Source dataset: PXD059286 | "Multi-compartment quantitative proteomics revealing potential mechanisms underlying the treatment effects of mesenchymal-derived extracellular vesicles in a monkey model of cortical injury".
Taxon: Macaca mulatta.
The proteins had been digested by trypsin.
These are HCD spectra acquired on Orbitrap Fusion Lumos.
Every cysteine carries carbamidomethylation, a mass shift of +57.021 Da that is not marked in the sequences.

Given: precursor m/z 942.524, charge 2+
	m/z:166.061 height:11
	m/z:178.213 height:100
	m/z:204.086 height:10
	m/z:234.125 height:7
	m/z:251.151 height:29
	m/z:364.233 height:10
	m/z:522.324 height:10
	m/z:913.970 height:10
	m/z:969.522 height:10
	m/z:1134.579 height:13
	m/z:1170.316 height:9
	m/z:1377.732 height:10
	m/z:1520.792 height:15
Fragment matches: [(251.15, "b2"), (364.23, "b3"), (522.32, "y4"), (1134.58, "b10-H2O"), (1520.79, "y13")]
First choice: IHIGSSYEKHPLYVLK (60%) / something else (40%)